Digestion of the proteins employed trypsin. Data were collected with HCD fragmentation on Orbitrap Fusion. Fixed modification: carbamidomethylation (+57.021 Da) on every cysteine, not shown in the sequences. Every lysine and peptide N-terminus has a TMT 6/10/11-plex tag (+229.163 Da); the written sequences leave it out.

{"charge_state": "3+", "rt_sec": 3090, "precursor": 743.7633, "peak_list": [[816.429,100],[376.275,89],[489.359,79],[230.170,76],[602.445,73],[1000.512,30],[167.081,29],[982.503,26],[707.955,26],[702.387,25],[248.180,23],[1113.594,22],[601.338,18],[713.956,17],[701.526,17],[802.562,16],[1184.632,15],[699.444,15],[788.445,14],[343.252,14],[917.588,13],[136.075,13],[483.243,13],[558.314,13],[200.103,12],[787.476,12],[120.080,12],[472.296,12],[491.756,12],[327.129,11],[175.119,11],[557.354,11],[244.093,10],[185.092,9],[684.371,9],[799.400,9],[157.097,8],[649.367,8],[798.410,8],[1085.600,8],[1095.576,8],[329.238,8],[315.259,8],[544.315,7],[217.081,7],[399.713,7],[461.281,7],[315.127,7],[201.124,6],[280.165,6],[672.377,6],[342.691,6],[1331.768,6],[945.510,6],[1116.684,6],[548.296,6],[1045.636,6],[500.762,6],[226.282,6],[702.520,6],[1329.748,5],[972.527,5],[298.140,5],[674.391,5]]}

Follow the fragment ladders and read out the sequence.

The precursor at m/z 743.7633 with charge 3+ has a neutral mass of 2228.268 Da.

y series | from C-terminus | start H2O + H+ (19.018):
y1 376.275: +357.257 = K(+229.16)
y2 489.359: +113.084 = L/I
y3 602.445: +113.086 = L/I
y5 802.562: +200.117 = a gap that fits L/I + S, or T + V (order open)
y6 917.588: +115.026 = D
y7 1045.636: +128.048 = Q
y8 1116.684: +71.048 = A
Delta (MH+ - last y): 1112.59 = a gap, left open

b-ion series, N-terminus onward, starting at 1.007 (a proton):
b1 343.252: +342.245 = L/I with the terminal +229.16
b2 472.296: +129.044 = E
b3 601.338: +129.042 = E
b4 702.387: +101.049 = T
b5 816.429: +114.042 = N
b7 1000.512: +184.083 = a gap that fits P + S (order open)
b8 1113.594: +113.082 = L/I
b9 1184.632: +71.038 = A

Putting the steps together: LEETN[184.083 Da]LAQD[200.117 Da]LLK. This is not a full sequence. Each L may be isoleucine.

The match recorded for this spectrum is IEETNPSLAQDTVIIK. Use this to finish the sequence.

The gap of 184.083 is PS, calculated 184.085.
The gap of 200.117 is TV, calculated 200.116.
Total: 2228.267 Da calculated, 2228.268 Da from the precursor.

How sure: very high, 99%
Explained peaks:
157.097  internal PS-28
167.081  internal PS-18
185.092  internal PS
200.103  internal AQ
201.124  internal SL
217.081  internal DT
230.170  cleaved tag
244.093  internal QD
315.127  internal AQD
315.259  a1
343.252  b1
376.275  y1
472.296  b2
489.359  y2
601.338  b3
602.445  y3
674.391  a4
684.371  b4-18
702.387  b4
798.410  b5-18
799.400  b5-17
802.562  y5
816.429  b5
917.588  y6
982.503  b7-18
1000.512  b7
1045.636  y7
1085.600  a8
1095.576  b8-18
1113.594  b8
1116.684  y8
1184.632  b9